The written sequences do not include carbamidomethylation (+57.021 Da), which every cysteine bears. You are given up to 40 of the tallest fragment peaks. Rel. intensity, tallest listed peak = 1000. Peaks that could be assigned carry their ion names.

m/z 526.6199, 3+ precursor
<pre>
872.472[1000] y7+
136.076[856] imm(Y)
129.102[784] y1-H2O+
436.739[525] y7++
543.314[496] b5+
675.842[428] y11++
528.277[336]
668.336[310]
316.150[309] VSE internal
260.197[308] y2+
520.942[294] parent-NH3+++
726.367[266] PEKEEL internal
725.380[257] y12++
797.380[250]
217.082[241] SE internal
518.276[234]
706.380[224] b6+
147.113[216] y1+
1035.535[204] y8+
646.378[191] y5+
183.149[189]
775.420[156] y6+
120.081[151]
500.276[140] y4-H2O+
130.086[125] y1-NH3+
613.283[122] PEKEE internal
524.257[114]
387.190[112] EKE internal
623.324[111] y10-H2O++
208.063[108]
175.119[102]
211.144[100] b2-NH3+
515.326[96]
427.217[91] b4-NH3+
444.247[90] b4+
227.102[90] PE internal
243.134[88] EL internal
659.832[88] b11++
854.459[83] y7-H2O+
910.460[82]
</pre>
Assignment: KVSEVYPEKEELK (confidence 0.99)
Modified residues: none
Chemical formula: C71H116N16O24
Precursor mass error: +1.9 ppm
Species: Homo sapiens
Neutral mass: 1576.838 Da
Residues whose order the peaks leave open: S3-E4, K9-E11

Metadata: Derived from Homo sapiens. Fragmentation method: HCD.